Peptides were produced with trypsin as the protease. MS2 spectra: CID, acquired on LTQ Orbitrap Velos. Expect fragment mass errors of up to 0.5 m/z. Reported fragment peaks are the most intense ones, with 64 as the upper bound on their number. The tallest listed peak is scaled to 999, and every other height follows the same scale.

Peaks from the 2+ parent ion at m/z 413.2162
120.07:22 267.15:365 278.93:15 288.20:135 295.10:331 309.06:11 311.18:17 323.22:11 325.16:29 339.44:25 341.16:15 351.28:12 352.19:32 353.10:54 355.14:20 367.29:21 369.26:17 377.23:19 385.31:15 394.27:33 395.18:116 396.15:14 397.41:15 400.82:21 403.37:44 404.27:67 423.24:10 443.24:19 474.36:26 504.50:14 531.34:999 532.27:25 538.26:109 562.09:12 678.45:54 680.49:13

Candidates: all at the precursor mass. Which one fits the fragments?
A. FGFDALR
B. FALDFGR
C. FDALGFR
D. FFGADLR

Which one? D, FFGADLR. b and y ions matched to peaks: 7 for A, 2 for B, 3 for C and 10 for D.

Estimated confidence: confident
Interpreted peaks: 288.20 y2, 403.37 y3, 474.36 y4, 531.34 y5, 678.45 y6, 295.10 b2, 352.19 b3, 423.24 b4, 538.26 b5, 267.15 a2, 395.18 a4, 404.27 parent-H2O 2+, 532.27 y5 M+1